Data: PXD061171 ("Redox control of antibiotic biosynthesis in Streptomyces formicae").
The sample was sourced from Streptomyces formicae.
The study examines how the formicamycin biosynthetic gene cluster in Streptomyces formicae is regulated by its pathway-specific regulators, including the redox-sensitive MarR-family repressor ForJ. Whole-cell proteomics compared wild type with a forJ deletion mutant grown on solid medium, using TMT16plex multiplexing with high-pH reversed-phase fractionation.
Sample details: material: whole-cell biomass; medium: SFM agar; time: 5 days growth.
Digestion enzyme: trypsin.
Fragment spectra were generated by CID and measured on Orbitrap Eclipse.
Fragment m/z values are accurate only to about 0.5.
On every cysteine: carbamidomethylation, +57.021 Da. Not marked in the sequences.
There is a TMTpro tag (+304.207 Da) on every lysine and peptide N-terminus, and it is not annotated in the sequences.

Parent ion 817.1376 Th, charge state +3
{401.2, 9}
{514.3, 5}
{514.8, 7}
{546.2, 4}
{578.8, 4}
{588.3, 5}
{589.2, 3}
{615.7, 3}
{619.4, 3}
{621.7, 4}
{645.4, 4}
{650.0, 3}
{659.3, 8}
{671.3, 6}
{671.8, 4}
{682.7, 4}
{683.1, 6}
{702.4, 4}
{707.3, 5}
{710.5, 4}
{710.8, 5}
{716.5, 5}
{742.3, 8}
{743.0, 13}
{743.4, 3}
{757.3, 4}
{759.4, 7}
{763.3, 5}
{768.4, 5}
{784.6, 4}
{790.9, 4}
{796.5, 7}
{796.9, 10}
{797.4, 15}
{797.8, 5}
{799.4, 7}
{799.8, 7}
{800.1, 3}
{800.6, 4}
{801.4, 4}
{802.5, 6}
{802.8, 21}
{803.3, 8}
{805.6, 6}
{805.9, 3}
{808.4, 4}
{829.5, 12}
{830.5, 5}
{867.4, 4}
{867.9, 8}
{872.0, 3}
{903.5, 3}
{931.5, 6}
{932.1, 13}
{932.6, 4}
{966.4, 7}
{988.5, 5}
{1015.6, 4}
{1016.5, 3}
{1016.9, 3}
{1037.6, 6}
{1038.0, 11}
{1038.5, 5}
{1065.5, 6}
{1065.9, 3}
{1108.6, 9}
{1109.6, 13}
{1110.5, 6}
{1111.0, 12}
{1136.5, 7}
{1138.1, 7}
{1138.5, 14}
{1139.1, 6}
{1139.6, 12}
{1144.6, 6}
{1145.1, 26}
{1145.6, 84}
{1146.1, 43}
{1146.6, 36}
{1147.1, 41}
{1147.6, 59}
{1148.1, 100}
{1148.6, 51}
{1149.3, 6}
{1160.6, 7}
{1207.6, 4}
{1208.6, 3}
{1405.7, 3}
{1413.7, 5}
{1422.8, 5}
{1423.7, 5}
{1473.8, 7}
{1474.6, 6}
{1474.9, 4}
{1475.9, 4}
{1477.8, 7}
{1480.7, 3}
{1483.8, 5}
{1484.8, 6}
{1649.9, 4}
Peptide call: AGLVRPENTVAAHLQLATQR, highly likely
Modifications: only the fixed ones; Theoretical neutral mass: 2448.3886 Da; Error: +1.0 ppm; Share of listed intensity explained: 11%; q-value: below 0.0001; From protein: Monomeric sarcosine oxidase (soxA, A0A291Q364); Protein positions: 144-163; Organism: Streptomyces formicae
Identified fragments: b19++ 1138.5 | y7 829.5 | y19++ 1038.0 | y10 1108.6 | b5++ 401.2 | y8 966.4 | y13 M+1 1423.7 | y7 M+1 830.5 | y6 716.5 | y13 1422.8 | y5 588.3 | b12 1483.8 | y11 1207.6 | b4 645.4 | b5 801.4 | y11 M+1 1208.6